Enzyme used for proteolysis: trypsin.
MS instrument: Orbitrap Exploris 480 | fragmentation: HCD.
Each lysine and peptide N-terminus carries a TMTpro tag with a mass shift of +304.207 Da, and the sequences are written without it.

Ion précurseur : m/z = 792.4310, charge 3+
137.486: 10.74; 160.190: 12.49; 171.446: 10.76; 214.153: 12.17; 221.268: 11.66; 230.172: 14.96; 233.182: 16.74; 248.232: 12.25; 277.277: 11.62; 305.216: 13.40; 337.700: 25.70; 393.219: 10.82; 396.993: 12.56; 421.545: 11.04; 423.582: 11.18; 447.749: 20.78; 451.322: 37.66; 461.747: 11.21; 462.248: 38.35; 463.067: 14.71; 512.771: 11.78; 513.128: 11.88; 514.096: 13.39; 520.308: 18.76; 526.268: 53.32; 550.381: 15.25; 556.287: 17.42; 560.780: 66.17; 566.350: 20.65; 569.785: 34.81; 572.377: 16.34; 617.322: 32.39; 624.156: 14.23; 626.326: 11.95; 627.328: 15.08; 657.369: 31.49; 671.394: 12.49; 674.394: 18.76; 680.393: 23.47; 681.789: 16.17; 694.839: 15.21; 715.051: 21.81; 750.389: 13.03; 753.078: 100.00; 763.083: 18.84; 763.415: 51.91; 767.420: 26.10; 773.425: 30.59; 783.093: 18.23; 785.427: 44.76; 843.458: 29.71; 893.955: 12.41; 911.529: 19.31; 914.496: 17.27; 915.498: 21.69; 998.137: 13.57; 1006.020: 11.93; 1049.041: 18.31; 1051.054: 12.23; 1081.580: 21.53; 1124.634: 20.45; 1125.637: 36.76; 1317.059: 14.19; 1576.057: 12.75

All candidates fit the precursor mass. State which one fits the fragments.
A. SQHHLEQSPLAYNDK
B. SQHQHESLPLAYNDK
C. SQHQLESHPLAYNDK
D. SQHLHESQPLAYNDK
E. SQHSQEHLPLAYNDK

SQHQHESLPLAYNDK, labeled B. Totals of matched b and y ions: 9 for A, 14 for B, 11 for C, 9 for D and 10 for E.

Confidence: 0.99
Matched peaks: 305.216 whole tag, 393.219 b4 2+, 451.322 y1, 461.747 b5 2+, 520.308 b2, 526.268 b6 2+, 560.780 b7-H2O 2+, 566.350 y2, 569.785 b7 2+, 617.322 b8-H2O 2+, 626.326 b8 2+, 657.369 b3, 680.393 y3, 767.420 b4-H2O, 785.427 b4, 843.458 y4, 914.496 y5, 1124.634 y7